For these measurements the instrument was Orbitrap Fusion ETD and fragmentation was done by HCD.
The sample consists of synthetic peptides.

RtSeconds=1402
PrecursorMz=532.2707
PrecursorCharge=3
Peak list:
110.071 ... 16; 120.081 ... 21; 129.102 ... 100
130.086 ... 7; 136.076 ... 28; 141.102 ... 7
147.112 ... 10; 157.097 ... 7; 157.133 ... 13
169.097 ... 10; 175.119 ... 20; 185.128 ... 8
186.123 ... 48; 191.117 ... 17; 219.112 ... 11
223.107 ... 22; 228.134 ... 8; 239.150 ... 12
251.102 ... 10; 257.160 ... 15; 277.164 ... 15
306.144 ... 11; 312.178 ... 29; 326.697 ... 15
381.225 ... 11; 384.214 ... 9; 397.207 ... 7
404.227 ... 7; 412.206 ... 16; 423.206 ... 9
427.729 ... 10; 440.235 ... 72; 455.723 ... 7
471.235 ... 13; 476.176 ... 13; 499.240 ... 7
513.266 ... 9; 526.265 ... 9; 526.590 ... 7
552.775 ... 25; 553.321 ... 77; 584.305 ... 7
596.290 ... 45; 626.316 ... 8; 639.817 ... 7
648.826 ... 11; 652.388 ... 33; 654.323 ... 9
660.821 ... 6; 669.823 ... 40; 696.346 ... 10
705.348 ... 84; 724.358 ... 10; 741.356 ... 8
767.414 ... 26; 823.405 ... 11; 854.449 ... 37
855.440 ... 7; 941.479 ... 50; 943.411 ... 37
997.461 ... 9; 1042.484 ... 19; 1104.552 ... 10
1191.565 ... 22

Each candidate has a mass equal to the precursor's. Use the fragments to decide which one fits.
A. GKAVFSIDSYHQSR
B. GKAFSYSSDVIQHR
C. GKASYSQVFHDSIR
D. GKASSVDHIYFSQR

B
Matched fragment ions of the b and y series: 5 for A, 25 for B, 7 for C and 6 for D.

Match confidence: 99%
Ions assigned: immonium H 110.071, b3-18(2+) 120.081, immonium Y 136.076, b2-17 169.097, y1 175.119, b2 186.123, int. AF-28 191.117, int. AF 219.112, int. SY-28 223.107, b3-18 239.150, int. SY 251.102, b3 257.160, y4(2+) 277.164, int. AFS 306.144, y2 312.178, y5(2+) 326.697, y6(2+) 384.214, b4 404.227, y3-17 423.206, y7(2+) 427.729, y3 440.235, y13(3+) 513.266, precursor-18(3+) 526.265, precursor-17(3+) 526.590, y9(2+) 552.775, y4 553.321, y10(2+) 596.290, y5 652.388, b6 654.323, y11-18(2+) 660.821, y11(2+) 669.823, y12(2+) 705.348, b7 741.356, y6 767.414, y7 854.449, y7+i 855.440, y8 941.479, b9 943.411, b10 1042.484, y9 1104.552, y10 1191.565